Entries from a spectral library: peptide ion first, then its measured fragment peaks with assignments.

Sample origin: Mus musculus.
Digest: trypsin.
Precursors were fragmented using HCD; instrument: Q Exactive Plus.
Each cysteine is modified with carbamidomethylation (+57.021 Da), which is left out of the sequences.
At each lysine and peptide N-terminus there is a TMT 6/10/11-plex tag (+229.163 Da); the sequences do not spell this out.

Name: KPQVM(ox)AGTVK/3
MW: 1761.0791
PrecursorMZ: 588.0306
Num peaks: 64
158.092 4
159.091 4
173.149 8
175.118 9
175.156 5
176.159 7
188.159 3
226.118 5
230.169 60 tag ion
248.180 4
280.219 9
287.191 8
294.216 7 b1²⁺
301.243 3
303.222 14
313.206 4
330.232 2
331.217 62
344.212 4 y5-NH3²⁺
358.227 4
376.274 9 y1
392.774 6
400.274 7
406.772 12 b3²⁺
416.306 16
426.290 8
429.301 2
430.300 3
442.309 28
444.300 91
456.306 8 b4²⁺
471.312 3
475.343 5 y2
487.342 18
497.824 6
515.338 100
529.824 3 b5²⁺
533.343 3
534.820 16
535.257 6
544.365 3
556.341 48 b6-H2O²⁺
559.429 3 a1
560.697 2
561.853 3
566.365 6
566.699 49 p-CH4SO³⁺
570.379 16
576.391 3 y3
579.306 3
585.354 6
612.379 2
633.411 6 y4
684.421 5
704.448 7 y5
769.513 2
770.982 7
771.482 8
787.486 6 y6-CH4SO
955.546 3
1016.500 3
1017.504 5
1019.514 4
1111.660 5 b6-H2O
Confidence in the match: very high

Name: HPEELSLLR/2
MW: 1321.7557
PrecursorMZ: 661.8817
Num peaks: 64
110.071 6 imm(H)
116.071 4
139.086 3
147.058 3
157.097 23
158.092 7 y1-NH3
167.081 3
171.076 9
173.149 8
175.118 44 y1
175.156 7
176.159 12
185.092 33
186.153 5
188.159 9
189.086 8
203.066 4
203.102 3
207.097 12
227.101 6
230.169 100 tag ion
254.113 3
268.128 19
271.176 3 y2-NH3
286.139 5
290.079 6
304.149 32
315.258 11
337.150 3
339.233 19 a1
343.253 24
344.212 5
356.144 8 int PEE
361.686 5 b4²⁺
367.228 27 b1
376.274 5
452.738 6 b6-H2O²⁺
456.337 24
469.226 3 int PEEL
491.281 8
505.235 11
525.357 4
543.368 18
579.986 3
590.349 6
600.390 3
601.401 5 y5
626.405 17
644.416 26
722.363 4 b4
730.442 5 y6
790.466 5
800.448 4
818.461 13
904.470 4 b6-H2O
915.474 4
933.488 49
956.538 31 y8
992.522 8
1002.509 7
1020.520 19
1093.601 5
1164.630 3
1165.625 6
Confidence in the match: very high

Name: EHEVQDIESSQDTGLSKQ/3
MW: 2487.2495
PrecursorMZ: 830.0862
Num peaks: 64
101.071 8 imm(Q)
102.055 4 imm(E)
147.076 4 y1
181.060 3
198.086 3 int SQ-H2O
199.070 5 int ES-H2O
201.122 7 int LS
216.097 5 int SQ
217.081 3 int ES
226.081 4
227.065 4
229.117 4 int EV
230.169 29 tag ion
243.133 3 int IE
244.091 13 int QD
248.638 3 b2²⁺
256.092 2
267.107 3 int HE
299.161 4
313.159 21 b3²⁺
314.097 3
328.113 2
339.690 3
343.159 5 int VQD
348.696 8
359.211 8 b1
362.693 13 b4²⁺
371.207 4
412.725 3
426.722 18 b5²⁺
427.284 3 int SK-H2O
445.295 7 int SK
468.275 4 a2
475.230 5 b6-H2O²⁺
475.723 7 b6-NH3²⁺
484.235 100 b6²⁺
496.269 18 b2
504.332 16 y2
526.780 10
540.777 7 b7²⁺
591.363 39 y3
597.319 4 a3
605.298 10 b8²⁺
615.400 2 int GLSK
625.311 31 b3
639.808 3 b9-H2O²⁺
640.309 4 b9-H2O²⁺+i
648.813 3 b9²⁺
674.821 3
696.384 3 a4
704.446 8 y4
716.448 2
724.378 24 b4
761.467 23 y5
852.436 10 b5
862.514 16 y6
967.462 25 b6
977.541 13 y7
1080.545 7 b7
1088.576 3 y8-NH3
1105.602 3 y8
1192.634 4 y9
1209.588 7 b8
1279.666 4 y10
Confidence in the match: very high

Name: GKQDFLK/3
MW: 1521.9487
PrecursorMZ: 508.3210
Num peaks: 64
110.071 26
120.080 33 imm(F)
136.075 10
156.122 6
157.132 5
159.132 4
173.149 9
175.118 9
175.155 7
176.159 10
186.152 5
188.159 13
207.112 4
229.166 4
230.159 4
230.169 100 tag ion
231.649 7
248.179 25
263.191 11
287.191 4 b1
308.730 8
313.242 4
353.675 3
372.758 6
376.274 61 y1
377.203 10
386.756 5 b3²⁺
395.762 5
408.277 8
418.247 4
422.766 6
443.768 6
444.269 77 b4²⁺
459.309 10
489.358 13 y2
490.287 11
502.318 4 p-H2O³⁺
502.644 4 p-NH3³⁺
517.803 9 b5²⁺
523.310 4
539.336 4
544.325 5
560.346 6
570.343 6
574.343 7 b6²⁺
583.350 6
583.852 7
588.352 10
636.425 26 y3
647.396 15
660.353 5
674.402 10
682.915 33
683.415 70
724.351 4
730.402 8
732.412 7
751.449 5 y4
887.529 5 b4
1206.701 8
1208.697 11
1210.706 7
1212.719 8
1214.715 8
Confidence in the match: very high

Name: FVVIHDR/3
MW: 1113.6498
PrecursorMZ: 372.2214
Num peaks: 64
110.071 51 imm(H)
112.087 3 imm(R-NH3)
114.102 1
116.070 4
120.055 2
120.080 8 imm(F)
135.055 2
138.066 1
148.073 2
157.108 2 y1-H2O
158.055 2
158.092 6 y1-NH3
166.060 6
173.149 2
175.118 74 y1
176.159 2
178.646 7
180.076 2
181.107 2
193.012 2
212.102 2
214.105 31 y3²⁺
223.154 2 int IH-CO
224.659 7
230.113 2
230.169 36 tag ion
234.122 3
235.081 2
239.202 2
248.179 7
251.149 10 int IH
253.092 15 int HD
254.213 3
255.107 2
270.118 4
270.647 4 y4²⁺
271.102 3
273.118 5 y2-NH3
290.144 26 y2
313.737 4
348.177 3
349.160 4
349.242 21 a1
366.175 2 int IHD
367.171 3
375.140 2
376.232 3
376.253 2
377.237 94 b1
392.165 2
409.192 2 y3-H2O
410.176 9 y3-NH3
427.203 54 y3
448.310 21 a2
475.302 3
476.305 100 b2
477.395 1
523.259 2 y4-NH3
540.286 24 y4
547.378 7 a3
575.373 34 b3
596.443 2
639.354 5 y5
688.456 2 b4
Confidence in the match: very high